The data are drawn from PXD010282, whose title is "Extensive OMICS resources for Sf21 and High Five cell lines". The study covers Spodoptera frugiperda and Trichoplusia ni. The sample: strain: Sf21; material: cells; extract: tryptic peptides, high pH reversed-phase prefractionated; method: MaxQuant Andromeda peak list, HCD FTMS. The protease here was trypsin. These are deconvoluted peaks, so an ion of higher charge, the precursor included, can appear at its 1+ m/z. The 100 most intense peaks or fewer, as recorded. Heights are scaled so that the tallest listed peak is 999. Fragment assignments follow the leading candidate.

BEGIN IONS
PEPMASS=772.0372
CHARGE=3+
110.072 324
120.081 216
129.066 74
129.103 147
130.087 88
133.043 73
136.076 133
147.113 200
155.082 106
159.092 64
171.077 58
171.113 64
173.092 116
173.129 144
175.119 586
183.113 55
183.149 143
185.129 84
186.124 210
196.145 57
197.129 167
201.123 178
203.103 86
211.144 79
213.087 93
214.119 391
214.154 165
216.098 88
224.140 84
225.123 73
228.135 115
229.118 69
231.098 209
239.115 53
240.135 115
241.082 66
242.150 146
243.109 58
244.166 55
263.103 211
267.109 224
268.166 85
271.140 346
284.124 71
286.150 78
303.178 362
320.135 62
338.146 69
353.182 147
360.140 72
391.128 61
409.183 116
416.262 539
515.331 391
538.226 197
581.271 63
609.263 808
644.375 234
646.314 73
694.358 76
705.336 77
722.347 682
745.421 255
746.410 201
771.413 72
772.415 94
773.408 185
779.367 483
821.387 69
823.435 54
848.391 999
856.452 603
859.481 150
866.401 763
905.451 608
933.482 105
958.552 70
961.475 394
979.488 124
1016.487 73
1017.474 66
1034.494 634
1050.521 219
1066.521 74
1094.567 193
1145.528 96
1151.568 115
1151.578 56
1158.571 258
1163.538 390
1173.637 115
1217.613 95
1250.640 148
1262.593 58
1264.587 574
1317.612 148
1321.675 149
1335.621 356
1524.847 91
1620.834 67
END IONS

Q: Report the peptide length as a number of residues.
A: 21 residues in total.

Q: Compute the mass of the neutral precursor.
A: The m/z less the proton mass (1.00728), all multiplied by 3, is 2313.090 Da.

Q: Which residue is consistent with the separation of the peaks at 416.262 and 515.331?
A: Delta = 99.069; match: valine (V) (residue mass 99.068).

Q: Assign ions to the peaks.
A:
- H immonium, 110.07
- C(cam) immonium, 133.04
- int. AT-H2O, 155.08
- int. LG, 171.11
- int. AT, 173.09
- int. SI-CO, 173.13
- y1, 175.12
- int. SI-H2O, 183.11
- int. AL, 185.13
- int. SI, 201.12
- int. TE-CO, 203.10
- int. TE-H2O, 213.09
- int. LQ-CO, 214.15
- int. EV, 229.12
- int. TE, 231.10
- a2, 239.12
- int. LQ, 242.15
- b2, 267.11
- y2-NH3, 286.15
- y2, 303.18
- b3-H2O, 320.14
- b3, 338.15
- int. TEE, 360.14
- int. EC(+57.02)T, 391.13
- b4, 409.18
- y3, 416.26
- y4, 515.33
- b5, 538.23
- a6, 581.27
- b6, 609.26
- y5, 644.38
- b14++, 705.34
- b7, 722.35
- y6, 745.42
- b8, 779.37
- b9-H2O, 848.39
- b9, 866.40
- y7, 905.45
- b10-H2O, 961.48
- b10, 979.49
- y8-H2O, 1016.49
- y8-NH3, 1017.47
- y8, 1034.49
- b11, 1050.52
- y9-H2O, 1145.53
- b12, 1151.57
- y9, 1163.54
- b13-H2O, 1262.59
- y10, 1264.59
- y11-H2O, 1317.61
- y11, 1335.62

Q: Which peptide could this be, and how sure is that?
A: HEAAEALGSIATEEC(+57.02)TEVLQR (confidence 99%)

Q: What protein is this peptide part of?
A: Deoxyhypusine hydroxylase (LOC118264656, A0A9R0EGP7, Spodoptera frugiperda), residues 245 to 265 (not unique: other genes encoding it, 1).

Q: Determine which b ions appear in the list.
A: b2, b3, b4, b5, b6, b7, b8, b9, b10, b11, b12 and b14.